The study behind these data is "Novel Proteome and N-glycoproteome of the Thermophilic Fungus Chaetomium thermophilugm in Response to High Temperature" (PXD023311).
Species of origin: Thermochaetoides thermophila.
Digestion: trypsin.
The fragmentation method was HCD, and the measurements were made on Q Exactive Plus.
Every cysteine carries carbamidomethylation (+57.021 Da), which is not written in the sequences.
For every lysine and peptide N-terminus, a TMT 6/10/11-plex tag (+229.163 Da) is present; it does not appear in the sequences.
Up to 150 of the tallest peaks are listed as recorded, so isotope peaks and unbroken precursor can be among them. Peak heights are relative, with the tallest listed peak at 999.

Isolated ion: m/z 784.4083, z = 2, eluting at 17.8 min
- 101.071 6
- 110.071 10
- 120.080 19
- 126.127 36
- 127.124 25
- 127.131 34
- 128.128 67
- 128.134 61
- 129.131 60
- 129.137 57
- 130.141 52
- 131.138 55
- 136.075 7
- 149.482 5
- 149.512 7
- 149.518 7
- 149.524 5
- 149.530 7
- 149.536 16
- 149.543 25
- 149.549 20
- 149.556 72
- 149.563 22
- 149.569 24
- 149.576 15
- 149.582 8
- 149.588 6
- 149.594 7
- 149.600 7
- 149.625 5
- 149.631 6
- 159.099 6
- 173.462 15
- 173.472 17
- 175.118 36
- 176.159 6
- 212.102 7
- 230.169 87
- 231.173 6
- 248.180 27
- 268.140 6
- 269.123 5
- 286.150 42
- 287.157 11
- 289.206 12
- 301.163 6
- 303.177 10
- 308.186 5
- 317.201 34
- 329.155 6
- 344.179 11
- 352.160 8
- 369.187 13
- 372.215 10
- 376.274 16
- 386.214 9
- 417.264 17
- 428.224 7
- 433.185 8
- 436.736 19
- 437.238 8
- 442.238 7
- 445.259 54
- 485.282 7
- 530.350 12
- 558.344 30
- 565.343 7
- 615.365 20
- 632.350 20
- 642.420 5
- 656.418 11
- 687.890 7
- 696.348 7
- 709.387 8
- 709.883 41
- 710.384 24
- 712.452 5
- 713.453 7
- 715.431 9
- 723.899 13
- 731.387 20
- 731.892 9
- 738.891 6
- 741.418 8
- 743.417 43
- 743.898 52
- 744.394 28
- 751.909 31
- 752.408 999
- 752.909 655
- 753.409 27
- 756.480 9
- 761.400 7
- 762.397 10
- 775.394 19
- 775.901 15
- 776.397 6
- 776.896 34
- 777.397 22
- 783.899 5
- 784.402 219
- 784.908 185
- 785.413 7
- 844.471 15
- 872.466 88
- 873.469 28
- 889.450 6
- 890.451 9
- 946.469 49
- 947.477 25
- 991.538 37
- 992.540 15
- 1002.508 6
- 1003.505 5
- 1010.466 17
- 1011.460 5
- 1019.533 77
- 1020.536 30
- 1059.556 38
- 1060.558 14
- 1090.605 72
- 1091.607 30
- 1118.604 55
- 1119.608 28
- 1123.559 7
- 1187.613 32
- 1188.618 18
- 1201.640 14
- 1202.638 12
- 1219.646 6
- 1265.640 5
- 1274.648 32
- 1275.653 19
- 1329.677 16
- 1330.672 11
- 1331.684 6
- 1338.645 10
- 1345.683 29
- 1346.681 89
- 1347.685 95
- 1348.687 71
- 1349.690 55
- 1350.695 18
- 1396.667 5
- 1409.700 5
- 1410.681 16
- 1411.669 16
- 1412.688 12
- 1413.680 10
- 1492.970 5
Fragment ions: 175.118: y1, 303.177: y2, 696.348: y5, 1010.466: y8, 1123.559: y9, 317.201: b1, 445.259: b2, 558.344: b3, 615.365: b4, 743.417: b5, 872.466: b6, 1019.533: b7, 1118.604: b8, 1265.640: b9, 286.150: y2-17, 386.214: y3-64, 433.185: y3-17, 485.282: y4-64, 632.350: y5-64, 889.450: y7-64, 946.469: y8-64, 1059.556: y9-64, 1187.613: y10-64, 1002.508: b7-17, 1201.640: b9-64, 289.206: a1, 417.264: a2, 530.350: a3, 715.431: a5, 844.471: a6, 991.538: a7, 1090.605: a8, 752.408: parent-64(2+), 775.394: parent-18(2+), 784.402: parent(2+), 101.071: Q immonium, 120.080: F immonium, 230.169: tag ion, 126.127: tag reporter, 127.124: tag reporter, 127.131: tag reporter, 128.128: tag reporter, 128.134: tag reporter, 129.131: tag reporter, 129.137: tag reporter, 130.141: tag reporter, 131.138: tag reporter, 231.173: tag ion+i, 752.909: parent-64(2+)+i, 753.409: parent-64(2+)+2i, 775.901: parent-18(2+)+i, 776.397: parent-18(2+)+2i, 784.908: parent(2+)+i, 785.413: parent(2+)+2i, 873.469: b6+i, 947.477: y8-64+i, 992.540: a7+i, 1003.505: b7-17+i, 1020.536: b7+i, 1060.558: y9-64+i, 1091.607: a8+i, 1119.608: b8+i, 1188.618: y10-64+i, 1202.638: b9-64+i
Rank 1: SQLGQEFVM[Oxidation]QR (near certain, 99%)
Theoretical neutral mass: 1566.8027 Da; Intensity explained: 73%; Source protein: Phenol 2-monooxygenase-like protein (CTHT_0053520, G0SDZ2); Location: 315-325; Taxon: Chaetomium thermophilum